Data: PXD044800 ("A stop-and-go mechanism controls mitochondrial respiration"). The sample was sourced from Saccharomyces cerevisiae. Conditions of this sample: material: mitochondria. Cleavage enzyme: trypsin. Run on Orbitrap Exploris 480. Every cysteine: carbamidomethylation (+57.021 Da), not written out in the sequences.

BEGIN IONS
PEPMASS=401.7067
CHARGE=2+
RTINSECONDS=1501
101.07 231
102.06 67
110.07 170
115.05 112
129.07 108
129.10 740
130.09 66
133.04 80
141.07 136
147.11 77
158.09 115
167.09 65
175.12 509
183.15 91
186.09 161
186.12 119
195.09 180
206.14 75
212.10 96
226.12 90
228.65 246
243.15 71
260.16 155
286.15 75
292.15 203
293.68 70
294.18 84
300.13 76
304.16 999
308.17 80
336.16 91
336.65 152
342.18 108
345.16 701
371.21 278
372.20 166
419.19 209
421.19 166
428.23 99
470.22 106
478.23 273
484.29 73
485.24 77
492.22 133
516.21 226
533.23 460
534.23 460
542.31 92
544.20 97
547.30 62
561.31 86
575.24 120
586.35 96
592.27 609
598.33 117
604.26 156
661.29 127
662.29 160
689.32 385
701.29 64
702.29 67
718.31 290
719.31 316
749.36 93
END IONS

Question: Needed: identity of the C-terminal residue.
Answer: The residue is arginine (R).

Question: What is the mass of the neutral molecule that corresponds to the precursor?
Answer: 801.399 Da, from (m/z − 1.00728) × 2.

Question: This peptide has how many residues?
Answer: 7 amino acid residues.

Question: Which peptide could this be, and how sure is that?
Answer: LPNSSER
Estimated confidence: strong, 95%
Alternatives: -

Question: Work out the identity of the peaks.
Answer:
* 102.06 = Imm-E
* 158.09 = y1-NH3
* 175.12 = y1
* 183.15 = a2
* 286.15 = y2-H2O
* 304.16 = y2
* 336.16 = y6-H2O(2+)
* 336.65 = y6-NH3(2+)
* 345.16 = y6(2+)
* 478.23 = y4
* 575.24 = y5-NH3
* 592.27 = y5
* 689.32 = y6
Probably co-isolated: GKGGALGGANDER, 3+, precursor 401.20. Ions: b2 186.12, b3 243.15, b5 371.21, y3 419.19, b6 484.29, y4 533.23, b8 598.33, y6 661.29, y7 718.31